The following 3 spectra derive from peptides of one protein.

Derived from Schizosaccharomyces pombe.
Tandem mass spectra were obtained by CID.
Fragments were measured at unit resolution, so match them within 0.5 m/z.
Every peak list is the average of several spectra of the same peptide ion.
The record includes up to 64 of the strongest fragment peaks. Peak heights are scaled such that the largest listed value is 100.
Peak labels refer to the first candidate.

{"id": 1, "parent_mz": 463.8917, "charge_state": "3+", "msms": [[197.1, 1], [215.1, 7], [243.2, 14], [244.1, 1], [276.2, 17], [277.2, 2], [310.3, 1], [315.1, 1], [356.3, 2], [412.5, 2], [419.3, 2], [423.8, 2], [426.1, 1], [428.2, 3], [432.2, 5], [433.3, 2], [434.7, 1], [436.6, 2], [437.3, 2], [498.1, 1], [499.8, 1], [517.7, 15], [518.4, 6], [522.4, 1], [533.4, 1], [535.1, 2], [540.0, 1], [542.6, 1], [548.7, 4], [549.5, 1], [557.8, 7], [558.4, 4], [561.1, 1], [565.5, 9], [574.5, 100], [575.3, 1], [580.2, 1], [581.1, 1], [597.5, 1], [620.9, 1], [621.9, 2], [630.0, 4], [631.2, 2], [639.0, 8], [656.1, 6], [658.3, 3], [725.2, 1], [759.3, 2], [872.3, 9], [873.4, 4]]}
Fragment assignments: 574.5 (y11++); 276.2 (y2); 517.7 (y10++); 243.2 (b2); 565.5 (y11-H2O++); 639.0 (y12++); 557.8 (b11++); 215.1 (a2); 548.7 (b11-H2O++); 630.0 (y12-H2O++); 428.2 (b8++); 759.3 (y7)
Potential peptides:
  LELTSSSHGSDTR | secure

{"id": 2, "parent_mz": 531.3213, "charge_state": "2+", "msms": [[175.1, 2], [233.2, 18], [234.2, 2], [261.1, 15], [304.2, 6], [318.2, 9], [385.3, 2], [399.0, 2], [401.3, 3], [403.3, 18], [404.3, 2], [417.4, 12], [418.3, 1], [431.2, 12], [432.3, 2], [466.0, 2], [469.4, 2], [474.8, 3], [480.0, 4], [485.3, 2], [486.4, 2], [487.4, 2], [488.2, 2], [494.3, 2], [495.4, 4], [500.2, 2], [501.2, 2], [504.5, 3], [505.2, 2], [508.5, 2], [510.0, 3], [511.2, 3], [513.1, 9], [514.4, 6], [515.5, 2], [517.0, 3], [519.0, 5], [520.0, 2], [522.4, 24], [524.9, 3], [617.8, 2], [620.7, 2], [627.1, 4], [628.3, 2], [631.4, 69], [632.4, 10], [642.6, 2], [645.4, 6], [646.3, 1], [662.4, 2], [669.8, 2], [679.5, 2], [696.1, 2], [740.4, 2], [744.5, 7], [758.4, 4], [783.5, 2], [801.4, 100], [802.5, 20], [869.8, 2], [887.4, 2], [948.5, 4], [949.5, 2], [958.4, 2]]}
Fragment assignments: 801.4 (y7); 631.4 (y5); 522.4 (precursor-H2O++); 802.5 (y7 13C); 403.3 (a4); 233.2 (a2); 261.1 (b2); 417.4 (y3); 431.2 (b4); 632.4 (y5 13C); 318.2 (b3); 744.5 (y6); 304.2 (y2); 645.4 (b6); 514.4 (b5-H2O); 948.5 (y8); 758.4 (b7); 474.8 (y8++); 401.3 (y7++); 740.4 (b7-H2O); 432.3 (b4 13C); 515.5 (b5-H2O 13C); 949.5 (y8 13C); 646.3 (b6 13C); 418.3 (y3 13C)
Potential peptides:
  LFGITLLER | secure

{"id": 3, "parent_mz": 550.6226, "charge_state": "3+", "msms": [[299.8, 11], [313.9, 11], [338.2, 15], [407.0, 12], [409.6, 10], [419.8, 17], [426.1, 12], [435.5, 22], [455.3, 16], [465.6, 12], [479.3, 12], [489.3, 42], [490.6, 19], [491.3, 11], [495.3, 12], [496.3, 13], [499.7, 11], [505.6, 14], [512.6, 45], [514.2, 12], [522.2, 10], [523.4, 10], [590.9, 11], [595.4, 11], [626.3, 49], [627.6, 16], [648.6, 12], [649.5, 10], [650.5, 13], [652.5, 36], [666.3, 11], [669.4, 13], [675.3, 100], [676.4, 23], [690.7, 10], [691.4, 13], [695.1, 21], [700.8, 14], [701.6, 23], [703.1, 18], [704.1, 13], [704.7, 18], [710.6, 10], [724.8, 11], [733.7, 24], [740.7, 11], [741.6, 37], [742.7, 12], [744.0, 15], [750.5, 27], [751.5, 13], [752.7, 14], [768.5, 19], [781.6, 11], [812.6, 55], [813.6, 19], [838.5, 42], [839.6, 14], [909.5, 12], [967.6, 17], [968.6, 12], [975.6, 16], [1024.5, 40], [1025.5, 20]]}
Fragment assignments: 675.3 (y5); 812.6 (b8); 626.3 (b6 or y10++); 512.6 (y8++); 838.5 (y6); 489.3 (y4); 1024.5 (y8); 741.6 (b7); 733.7 (y12++); 676.4 (y5 13C); 695.1 (b12++); 1025.5 (y8 13C); 813.6 (b8 13C); 975.6 (b9); 455.3 (y7++); 752.7 (b13++); 839.6 (y6 13C); 496.3 (b5-NH3); 495.3 (b5-H2O); 407.0 (b8++); 742.7 (b7 13C); 909.5 (y7)
Potential peptides:
  LASQLIDAYWNLDK | secure

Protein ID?
CRAL-TRIO domain-containing protein C3H8.02 (SPAC3H8.02, Q10138).

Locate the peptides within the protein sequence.
LFGITLLER (29-37), LELTSSSHGSDTR (72-84), LASQLIDAYWNLDK (387-400).

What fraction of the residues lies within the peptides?
In residues: 36 of 444, or 8%.